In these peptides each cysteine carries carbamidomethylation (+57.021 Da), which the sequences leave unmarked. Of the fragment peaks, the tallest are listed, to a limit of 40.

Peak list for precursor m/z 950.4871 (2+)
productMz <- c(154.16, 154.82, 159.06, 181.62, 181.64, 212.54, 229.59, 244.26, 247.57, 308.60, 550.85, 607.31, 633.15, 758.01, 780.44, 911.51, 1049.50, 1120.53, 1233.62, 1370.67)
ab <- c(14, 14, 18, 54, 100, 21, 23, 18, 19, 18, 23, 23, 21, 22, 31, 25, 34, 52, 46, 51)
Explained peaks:
mz,ion
607.31,y5
1049.50,y9
1120.53,y10
1233.62,y11
1370.67,y12
780.44,b7
Candidate sequences:
1. PLATFHLAQAQDFEGVR: 90%
Monoisotopic mass: 1898.9639 Da | Error: -2.2 ppm | Explained intensity: 38% | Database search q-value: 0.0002 | Protein: V-type proton ATPase subunit d (VMA6, P32366) | Termini: one end was not made by the enzyme | Residues whose order the peaks leave open: P1-F5, Q9-D12, F13-R17

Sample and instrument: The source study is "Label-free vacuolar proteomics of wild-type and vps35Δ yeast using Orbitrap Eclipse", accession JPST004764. Biological source: Saccharomyces cerevisiae. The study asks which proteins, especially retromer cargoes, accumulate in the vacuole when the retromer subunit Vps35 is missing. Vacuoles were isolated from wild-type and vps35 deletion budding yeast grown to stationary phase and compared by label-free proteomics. Conditions of this sample: strain: BY4741; material: isolated vacuoles; genotype: wild type; time: stationary phase. The proteins had been digested by trypsin. Run on Orbitrap Eclipse, fragmented with HCD.